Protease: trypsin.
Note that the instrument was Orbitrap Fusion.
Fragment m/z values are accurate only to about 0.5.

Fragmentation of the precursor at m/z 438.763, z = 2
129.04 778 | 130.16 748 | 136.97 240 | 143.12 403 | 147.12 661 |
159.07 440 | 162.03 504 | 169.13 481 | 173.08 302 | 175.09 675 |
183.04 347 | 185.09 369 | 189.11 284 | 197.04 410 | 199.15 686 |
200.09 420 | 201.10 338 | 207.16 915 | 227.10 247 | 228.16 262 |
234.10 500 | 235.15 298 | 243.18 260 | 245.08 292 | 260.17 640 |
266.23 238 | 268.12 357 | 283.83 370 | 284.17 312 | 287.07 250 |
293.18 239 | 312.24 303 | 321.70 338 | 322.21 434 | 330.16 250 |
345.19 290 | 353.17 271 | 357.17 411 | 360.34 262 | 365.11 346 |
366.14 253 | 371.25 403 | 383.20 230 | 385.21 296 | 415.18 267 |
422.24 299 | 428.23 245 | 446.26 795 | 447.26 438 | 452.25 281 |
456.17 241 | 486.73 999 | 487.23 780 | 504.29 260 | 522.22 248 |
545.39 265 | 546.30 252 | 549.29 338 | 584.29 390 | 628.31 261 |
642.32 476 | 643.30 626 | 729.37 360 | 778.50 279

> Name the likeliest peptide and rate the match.
#1 FSPVSVLK: 0.99

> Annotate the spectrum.
147.12	y1+
260.17	y2+
446.26	y4+
545.39	y5+
642.32	y6+
321.70	y6++
729.37	y7+
129.04	y1-H2O+
243.18	y2-NH3+
428.23	y4-H2O+
207.16	a2+

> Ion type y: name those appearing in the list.
y1, y2, y4, y5, y6 and y7.

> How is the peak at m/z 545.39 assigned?
Assignment for m/z 545.39: y5+, i.e. the last 5 residues (VSVLK), charge 1+.